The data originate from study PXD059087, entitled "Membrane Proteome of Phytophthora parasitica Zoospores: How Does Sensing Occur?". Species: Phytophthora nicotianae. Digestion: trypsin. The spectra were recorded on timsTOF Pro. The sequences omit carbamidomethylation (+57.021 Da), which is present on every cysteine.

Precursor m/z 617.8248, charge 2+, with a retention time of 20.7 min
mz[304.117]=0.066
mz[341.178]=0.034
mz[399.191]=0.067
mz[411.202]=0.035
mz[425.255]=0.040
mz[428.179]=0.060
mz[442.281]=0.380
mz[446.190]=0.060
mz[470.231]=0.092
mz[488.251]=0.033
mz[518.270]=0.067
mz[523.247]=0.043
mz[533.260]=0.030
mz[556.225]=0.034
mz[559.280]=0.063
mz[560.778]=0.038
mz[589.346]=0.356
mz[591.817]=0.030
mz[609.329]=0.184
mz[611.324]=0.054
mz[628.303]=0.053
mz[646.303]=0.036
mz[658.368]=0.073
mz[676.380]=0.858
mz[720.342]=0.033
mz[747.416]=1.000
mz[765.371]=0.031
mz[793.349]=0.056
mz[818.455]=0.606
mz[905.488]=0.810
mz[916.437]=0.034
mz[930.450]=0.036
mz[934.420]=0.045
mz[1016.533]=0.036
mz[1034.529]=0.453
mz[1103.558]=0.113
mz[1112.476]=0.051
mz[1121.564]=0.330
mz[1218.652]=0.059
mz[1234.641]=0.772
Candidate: LSESAASFPVAR
Posterior probability: 0.99
Monoisotopic mass: 1233.6354 Da
Share of listed intensity explained: 85%
Cleavages seen: 8 of 11
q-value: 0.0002
Annotated peaks: SES internal = 304.117; b(4)-H2O = 399.191; y(4)-NH3 = 425.255; y(4) = 442.281; b(5)-H2O = 470.231; b(6) = 559.280; y(5) = 589.346; b(7)-H2O = 628.303; b(7) = 646.303; y(6)-H2O = 658.368; y(6) = 676.380; y(7) = 747.416; y(8) = 818.455; y(9) = 905.488; y(10) = 1034.529; y(11)-H2O = 1103.558; y(11) = 1121.564; prec = 1234.641